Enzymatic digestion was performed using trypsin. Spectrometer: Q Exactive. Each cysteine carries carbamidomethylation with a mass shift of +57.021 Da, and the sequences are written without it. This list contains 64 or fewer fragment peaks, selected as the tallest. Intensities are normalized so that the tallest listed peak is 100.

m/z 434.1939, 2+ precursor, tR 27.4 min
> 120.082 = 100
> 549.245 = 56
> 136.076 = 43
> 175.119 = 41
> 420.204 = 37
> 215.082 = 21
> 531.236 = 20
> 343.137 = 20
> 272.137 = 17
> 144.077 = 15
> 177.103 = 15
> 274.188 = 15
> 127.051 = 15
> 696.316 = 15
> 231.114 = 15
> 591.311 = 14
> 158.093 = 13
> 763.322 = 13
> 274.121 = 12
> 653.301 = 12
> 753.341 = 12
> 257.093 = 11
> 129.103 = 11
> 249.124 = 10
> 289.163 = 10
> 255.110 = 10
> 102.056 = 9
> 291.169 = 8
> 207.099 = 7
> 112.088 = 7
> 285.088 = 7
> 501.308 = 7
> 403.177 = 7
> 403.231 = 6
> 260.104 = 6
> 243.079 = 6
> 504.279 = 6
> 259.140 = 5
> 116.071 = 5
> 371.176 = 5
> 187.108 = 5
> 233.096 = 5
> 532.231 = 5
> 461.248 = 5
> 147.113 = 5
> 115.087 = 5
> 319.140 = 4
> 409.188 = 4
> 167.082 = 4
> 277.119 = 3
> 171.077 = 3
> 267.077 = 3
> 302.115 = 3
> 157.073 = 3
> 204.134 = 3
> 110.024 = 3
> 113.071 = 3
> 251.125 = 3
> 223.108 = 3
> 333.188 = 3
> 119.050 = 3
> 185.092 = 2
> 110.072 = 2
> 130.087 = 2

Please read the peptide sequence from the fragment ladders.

Precursor neutral mass is 866.373 Da (m/z 434.1939, charge state 2+).

y-ion ladder, read starting at the C-terminus, from H2O plus a proton (19.018):
y1 175.119: +156.101 = R
y2 289.163: +114.044 = N
y3 420.204: +131.041 = M
y4 549.245: +129.041 = E
y5 696.316: +147.071 = F
y6 753.341: +57.025 = G
The last y ion falls 114.04 short of MH+, which corresponds to N

The matched sequence, NGFEMNR, has a theoretical mass of 866.370 Da.

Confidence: 0.99
Ions assigned: immonium E (102.056), immonium R-17 (112.088), immonium F (120.082), a2 (144.077), y1-17 (158.093), y1 (175.119), FE-28 internal (249.124), y2-17 (272.137), FE internal (277.119), y2 (289.163), b3-17 (302.115), b3 (319.140), y3-17 (403.177), y3 (420.204), y4-18 (531.236), y4 (549.245), y5 (696.316), y6 (753.341)